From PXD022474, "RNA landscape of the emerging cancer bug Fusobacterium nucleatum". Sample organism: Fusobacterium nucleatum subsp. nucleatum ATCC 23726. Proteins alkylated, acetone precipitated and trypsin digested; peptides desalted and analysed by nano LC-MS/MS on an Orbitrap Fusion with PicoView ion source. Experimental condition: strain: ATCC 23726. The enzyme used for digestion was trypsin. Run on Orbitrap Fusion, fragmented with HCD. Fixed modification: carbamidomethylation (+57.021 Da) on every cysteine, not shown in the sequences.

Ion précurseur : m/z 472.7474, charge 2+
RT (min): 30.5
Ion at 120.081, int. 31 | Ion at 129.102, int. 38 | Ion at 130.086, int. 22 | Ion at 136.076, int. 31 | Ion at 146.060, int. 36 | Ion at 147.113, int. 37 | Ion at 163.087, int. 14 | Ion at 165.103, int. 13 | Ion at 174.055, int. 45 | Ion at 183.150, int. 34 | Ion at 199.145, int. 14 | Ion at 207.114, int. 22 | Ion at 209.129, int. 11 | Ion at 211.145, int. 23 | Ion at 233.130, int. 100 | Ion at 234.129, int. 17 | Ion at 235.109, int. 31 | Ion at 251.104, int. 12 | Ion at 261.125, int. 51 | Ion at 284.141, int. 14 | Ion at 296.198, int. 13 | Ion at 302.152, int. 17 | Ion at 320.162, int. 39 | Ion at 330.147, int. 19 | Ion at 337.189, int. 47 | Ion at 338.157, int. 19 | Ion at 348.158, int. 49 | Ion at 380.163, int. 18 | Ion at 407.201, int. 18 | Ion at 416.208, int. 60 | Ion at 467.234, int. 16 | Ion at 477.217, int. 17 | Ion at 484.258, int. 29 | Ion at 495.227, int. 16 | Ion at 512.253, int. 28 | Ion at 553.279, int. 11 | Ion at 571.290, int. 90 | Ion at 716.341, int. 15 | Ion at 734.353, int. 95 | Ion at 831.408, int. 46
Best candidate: LPYSFW(kyn)K, probability 0.90
Theoretical neutral mass: 943.4804 Da; Bond coverage: 6 of 6; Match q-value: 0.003; From protein: YARHG domain-containing protein (HMPREF0397_1238, D5RDF3); Position in protein: 213-219
What each peak is:
mz,ion
147.113,y1 +K
337.189,y2 +W(kyn)
484.258,y3 +F
571.290,y4 +S
734.353,y5 +Y
831.408,y6 +P
416.208,y6^2
211.145,b2 +LP
129.102,y1-H2O
130.086,y1-NH3
320.162,y2-NH3
467.234,y3-NH3
553.279,y4-H2O
716.341,y5-H2O
407.201,y6-H2O^2
183.150,a2
207.114,SF-CO internal
233.130,PY-CO internal
235.109,SF internal
251.104,YS internal
261.125,PY internal
330.147,PYS-H2O internal
348.158,PYS internal
495.227,PYSF internal
120.081,F immonium
136.076,Y immonium